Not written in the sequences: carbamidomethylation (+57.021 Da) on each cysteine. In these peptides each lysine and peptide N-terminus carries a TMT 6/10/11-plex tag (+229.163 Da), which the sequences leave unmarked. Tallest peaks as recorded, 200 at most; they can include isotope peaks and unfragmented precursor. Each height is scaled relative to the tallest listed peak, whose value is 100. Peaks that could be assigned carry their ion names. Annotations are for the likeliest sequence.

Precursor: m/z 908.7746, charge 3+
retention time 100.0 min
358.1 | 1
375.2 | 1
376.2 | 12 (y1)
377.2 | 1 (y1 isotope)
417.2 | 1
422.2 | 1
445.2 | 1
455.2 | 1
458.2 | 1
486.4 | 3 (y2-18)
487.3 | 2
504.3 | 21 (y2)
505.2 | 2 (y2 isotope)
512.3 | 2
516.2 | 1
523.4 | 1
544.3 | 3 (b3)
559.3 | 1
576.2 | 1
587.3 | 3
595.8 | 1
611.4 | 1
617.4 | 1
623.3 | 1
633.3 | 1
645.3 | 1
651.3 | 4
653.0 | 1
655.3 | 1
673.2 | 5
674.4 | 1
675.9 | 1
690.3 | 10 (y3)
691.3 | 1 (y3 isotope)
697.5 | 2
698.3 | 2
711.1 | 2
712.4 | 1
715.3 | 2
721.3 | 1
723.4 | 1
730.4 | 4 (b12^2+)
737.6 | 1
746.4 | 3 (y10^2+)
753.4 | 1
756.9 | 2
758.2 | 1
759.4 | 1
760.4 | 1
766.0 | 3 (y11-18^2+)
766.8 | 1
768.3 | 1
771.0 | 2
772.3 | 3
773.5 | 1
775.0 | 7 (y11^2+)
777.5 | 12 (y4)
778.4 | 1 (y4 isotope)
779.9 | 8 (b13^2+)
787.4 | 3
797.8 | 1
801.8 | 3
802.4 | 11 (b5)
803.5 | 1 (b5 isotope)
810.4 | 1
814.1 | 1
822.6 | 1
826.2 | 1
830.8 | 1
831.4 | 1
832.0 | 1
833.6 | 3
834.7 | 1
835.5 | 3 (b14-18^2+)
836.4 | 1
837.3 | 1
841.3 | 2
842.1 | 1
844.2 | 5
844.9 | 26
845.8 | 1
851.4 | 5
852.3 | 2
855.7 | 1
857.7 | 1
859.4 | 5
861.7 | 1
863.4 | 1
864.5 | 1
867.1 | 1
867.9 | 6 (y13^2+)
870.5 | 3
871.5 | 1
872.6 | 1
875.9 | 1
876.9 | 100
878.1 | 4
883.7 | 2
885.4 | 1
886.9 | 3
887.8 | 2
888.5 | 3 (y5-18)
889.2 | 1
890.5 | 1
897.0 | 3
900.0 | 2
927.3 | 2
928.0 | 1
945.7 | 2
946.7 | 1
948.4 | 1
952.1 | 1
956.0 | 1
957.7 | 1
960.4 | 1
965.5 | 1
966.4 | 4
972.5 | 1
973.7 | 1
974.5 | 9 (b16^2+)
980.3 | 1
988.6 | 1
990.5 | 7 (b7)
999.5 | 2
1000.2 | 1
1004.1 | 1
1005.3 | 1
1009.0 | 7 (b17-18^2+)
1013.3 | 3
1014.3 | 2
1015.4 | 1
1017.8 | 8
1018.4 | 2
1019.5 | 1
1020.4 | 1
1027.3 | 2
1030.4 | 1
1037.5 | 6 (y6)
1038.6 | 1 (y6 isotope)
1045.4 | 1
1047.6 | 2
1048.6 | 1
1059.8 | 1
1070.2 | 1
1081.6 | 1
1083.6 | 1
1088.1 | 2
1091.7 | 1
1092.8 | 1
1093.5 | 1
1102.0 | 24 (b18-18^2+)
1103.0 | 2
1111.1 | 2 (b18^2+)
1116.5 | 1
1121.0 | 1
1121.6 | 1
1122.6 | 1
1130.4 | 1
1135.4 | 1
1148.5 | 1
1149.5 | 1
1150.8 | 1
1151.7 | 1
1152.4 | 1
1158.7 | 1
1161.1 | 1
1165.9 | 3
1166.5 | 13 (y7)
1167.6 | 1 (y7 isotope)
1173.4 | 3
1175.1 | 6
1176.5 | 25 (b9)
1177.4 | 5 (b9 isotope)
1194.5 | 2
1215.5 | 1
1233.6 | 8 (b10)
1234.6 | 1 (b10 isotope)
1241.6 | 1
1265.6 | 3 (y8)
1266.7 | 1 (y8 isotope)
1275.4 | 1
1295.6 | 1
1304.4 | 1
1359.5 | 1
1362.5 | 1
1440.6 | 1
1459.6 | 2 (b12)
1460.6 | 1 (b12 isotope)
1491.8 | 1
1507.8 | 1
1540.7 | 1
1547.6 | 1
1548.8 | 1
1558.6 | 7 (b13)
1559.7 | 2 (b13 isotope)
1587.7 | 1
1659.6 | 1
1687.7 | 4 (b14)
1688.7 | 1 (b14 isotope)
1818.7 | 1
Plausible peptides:
1) QSVEETSGEGPEVEMESWQK (confidence 0.99)
Modified residues: only the fixed ones | Chemical formula: C110[13C]8H184N26[15N]2O43S | Mass error: +0.7 ppm | Explained intensity: 41% | Bond coverage: 12 of 19 | Protein match: Centrosomal protein of 85 kDa (CEP85, Q6P2H3) | Precursor neutral mass: 2723.302 Da | Order not shown by the fragments: Q1-V3, T6-S7, G8-E9, P11-E12, M15-E16

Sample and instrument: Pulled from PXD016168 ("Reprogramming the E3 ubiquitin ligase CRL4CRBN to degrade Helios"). The sample analysed here came from Homo sapiens. Sample conditions: run type: fraction series; strain: Jurkat; material: cells; health: T-cell acute lymphoblastic leukemia cell line; time: 4 hours; tmt channels: vehicle (DMSO) x3, ALV1 1 µM, ALV2 1 µM; fraction: 4. The protein sample was treated with trypsin for digestion. Peptides were fragmented with CID and the spectra were recorded on Orbitrap Fusion Lumos. Expect fragment mass errors of up to 0.5 m/z.